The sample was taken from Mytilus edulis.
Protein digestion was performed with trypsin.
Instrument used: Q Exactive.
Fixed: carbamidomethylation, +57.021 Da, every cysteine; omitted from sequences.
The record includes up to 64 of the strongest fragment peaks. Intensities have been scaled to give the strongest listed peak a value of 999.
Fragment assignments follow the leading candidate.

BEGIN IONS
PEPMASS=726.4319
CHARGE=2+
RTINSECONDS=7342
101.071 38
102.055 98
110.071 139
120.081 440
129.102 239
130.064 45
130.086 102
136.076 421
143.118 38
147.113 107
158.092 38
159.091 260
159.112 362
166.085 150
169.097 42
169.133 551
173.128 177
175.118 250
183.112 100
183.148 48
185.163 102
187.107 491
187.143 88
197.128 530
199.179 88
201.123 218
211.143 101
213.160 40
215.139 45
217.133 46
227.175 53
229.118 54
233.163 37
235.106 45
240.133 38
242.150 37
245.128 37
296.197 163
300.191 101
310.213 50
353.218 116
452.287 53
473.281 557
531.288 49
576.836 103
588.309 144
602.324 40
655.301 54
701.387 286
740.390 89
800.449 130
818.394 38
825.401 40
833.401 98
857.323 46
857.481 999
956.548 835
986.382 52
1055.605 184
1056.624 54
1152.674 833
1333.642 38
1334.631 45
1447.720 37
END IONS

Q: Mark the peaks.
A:
y1+	175.118
y4+	473.281
y5+	588.309
y6+	701.387
y8+	857.481
y9+	956.548
y11+	1152.674
y11++	576.836
b2+	187.107
b3+	300.191
y1-NH3+	158.092
b2-H2O+	169.097
a2+	159.112
internal-PV-CO	169.133
internal-LP-CO	183.148
internal-VL-CO	185.163
internal-PV	197.128
internal-ID-CO	201.123
internal-LP	211.143
internal-VL	213.160
internal-ID	229.118
internal-LQ	242.150
internal-PVV	296.197
internal-VLP	310.213
internal-PVVG	353.218
internal-PVVGV	452.287
Q immonium	101.071

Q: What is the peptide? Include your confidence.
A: SVLPVVGVIDGLQR
Probability: 99%

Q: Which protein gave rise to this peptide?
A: Ubiquinone biosynthesis monooxygenase COQ6, mitochondrial (MEDL_843, A0A8S3PNP3), residues 426 to 439.

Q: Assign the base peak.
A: The peak at m/z 857.481 belongs to y8+, i.e. the last 8 residues (GVIDGLQR), charge 1+.

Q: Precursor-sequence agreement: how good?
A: m/z calculated: 726.4327. Resulting error: -1.0 ppm.